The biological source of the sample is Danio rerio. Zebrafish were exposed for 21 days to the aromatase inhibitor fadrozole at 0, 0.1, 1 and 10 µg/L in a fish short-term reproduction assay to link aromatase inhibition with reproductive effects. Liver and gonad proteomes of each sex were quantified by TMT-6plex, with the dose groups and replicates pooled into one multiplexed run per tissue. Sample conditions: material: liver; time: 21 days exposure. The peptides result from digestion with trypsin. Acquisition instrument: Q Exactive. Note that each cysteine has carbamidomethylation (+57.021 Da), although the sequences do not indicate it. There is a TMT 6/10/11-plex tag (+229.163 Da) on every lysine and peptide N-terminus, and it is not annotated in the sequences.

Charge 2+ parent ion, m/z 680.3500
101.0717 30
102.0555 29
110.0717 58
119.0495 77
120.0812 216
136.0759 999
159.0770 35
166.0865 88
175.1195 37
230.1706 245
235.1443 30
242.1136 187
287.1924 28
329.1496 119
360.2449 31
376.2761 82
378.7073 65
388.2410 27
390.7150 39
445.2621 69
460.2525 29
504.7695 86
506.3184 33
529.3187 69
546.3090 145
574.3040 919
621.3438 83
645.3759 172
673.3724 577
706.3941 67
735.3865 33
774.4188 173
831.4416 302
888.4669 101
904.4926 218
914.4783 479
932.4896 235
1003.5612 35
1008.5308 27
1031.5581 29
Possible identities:
  GTGEVTGTVYF - 0.99
PTMs: only the fixed ones
Theoretical neutral mass: 1358.6921 Da
Backbone bonds with an ion: 10 of 10
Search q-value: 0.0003
What each peak is: immonium Y 136.08, b4 574.30, b5 673.37, b8-H2O 914.48, b7 831.44, cleaved tag 230.17, b8 932.49, a8 904.49, immonium F 120.08, b6 774.42, a5 645.38, a4 546.31, y2 329.15, y1 166.09, b3 445.26, a9 1003.56, internal TG 159.08, a2 360.24, immonium E 102.06, b9 1031.56, b1 287.19, b2 388.24